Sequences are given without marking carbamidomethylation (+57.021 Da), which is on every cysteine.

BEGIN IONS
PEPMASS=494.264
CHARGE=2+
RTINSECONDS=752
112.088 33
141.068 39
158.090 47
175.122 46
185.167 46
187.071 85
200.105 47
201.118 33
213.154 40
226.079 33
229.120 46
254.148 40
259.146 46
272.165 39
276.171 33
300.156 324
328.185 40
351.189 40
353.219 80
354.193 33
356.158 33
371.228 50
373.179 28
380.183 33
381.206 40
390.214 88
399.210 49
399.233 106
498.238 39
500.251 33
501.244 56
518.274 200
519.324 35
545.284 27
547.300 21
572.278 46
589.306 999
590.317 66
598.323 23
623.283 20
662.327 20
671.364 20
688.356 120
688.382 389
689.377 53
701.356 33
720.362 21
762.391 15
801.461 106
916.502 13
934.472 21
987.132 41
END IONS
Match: ADLVAQNTR (99%)
PTMs: none
Formula: C40H70N14O15
Monoisotopic mass: 986.5145 Da
Matched intensity: 71%
Bond coverage: 8 of 8
Observed mass: 986.513 Da
Fragment annotation: 589.306 y5 | 688.382 y6 | 300.156 b3 | 518.274 y4 | 399.233 b4 | 801.461 y7 | 390.214 y3 | 187.071 b2 | 501.244 y4-NH3 | 158.090 y1-NH3 | 200.105 internal AQ | 175.122 y1 | 229.120 internal DL | 259.146 y2-NH3 | 572.278 y5-NH3 | 272.165 a3 | 500.251 y4-H2O | 276.171 y2 | 112.088 immonium R-NH3 | 373.179 y3-NH3 | 598.323 b6 | 671.364 y6-NH3 | 916.502 y8

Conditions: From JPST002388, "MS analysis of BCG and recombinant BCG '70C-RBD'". The study checks expression of a recombinant fusion protein (MPB70 C-terminal region with the SARS-CoV-2 spike receptor-binding domain) in Mycobacterium bovis BCG. Culture filtrate and cell lysate of parental BCG and recombinant BCG 70C-RBD were separated by SDS-PAGE, and bands near 40 and 60 kDa were analysed by LC-MS/MS. Sample details: organism: Mycobacterium bovis BCG; medium: Sauton medium; extract: SDS-PAGE gel band, in-gel trypsin digest. Proteins were cut into peptides with trypsin. Data were collected on TripleTOF 5600.